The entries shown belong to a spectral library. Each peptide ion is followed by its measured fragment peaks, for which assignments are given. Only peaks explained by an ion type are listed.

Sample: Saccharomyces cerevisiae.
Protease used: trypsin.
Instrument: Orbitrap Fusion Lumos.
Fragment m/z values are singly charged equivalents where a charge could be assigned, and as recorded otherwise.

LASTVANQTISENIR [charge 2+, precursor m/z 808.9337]
1432.739 / 96 "y13"
1345.707 / 64 "y12"
1244.660 / 245 "y11"
1145.591 / 999 "y10"
1128.566 / 147 "y10-NH3"
1127.578 / 29 "y10-H2O"
1074.554 / 543 "y9"
1057.529 / 72 "y9-NH3"
960.511 / 231 "y8"
943.488 / 73 "y8-NH3"
832.452 / 348 "y7"
731.405 / 183 "y6"
618.320 / 261 "y5"
531.288 / 37 "y4"
472.276 / 26 "b5"
454.266 / 48 "b5-H2O"
444.281 / 38 "a5"
402.245 / 74 "y3"
359.193 / 34 "internal ASTV"
355.197 / 131 "b4-H2O"
288.155 / 27 "internal STV"
272.160 / 45 "b3"
270.144 / 76 "internal STV-H2O"
254.149 / 35 "b3-H2O"
244.165 / 39 "a3"
185.128 / 107 "b2"
Match probability: 99%